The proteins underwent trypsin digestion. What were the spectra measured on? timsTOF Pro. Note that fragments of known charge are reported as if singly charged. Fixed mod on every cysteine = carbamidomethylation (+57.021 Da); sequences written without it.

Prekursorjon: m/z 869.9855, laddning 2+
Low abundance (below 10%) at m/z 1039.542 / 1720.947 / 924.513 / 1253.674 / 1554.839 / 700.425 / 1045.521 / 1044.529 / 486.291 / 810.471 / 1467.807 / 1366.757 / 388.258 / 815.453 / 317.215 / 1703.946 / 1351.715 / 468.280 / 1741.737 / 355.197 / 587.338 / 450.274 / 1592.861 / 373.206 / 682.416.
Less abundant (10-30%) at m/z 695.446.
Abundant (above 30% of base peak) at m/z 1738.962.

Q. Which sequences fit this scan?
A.
1. IASTLK(+86.04)DNDPPIAVAK - 90%

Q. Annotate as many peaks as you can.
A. 1738.96 -> p; 695.45 -> y7; 1039.54 -> y10; 924.51 -> y9; 1253.67 -> y11; 1554.84 -> y14; 700.43 -> b6; 1044.53 -> b9; 486.29 -> b5; 810.47 -> y8; 1467.81 -> y13; 1366.76 -> y12; 388.26 -> y4; 815.45 -> b7; 317.22 -> y3; 1351.72 -> b12; 468.28 -> b5-H2O; 355.20 -> b4-H2O; 1592.86 -> b15; 373.21 -> b4; 682.42 -> b6-H2O

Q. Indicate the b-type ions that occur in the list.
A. b4, b5, b6, b7, b9, b12 and b15.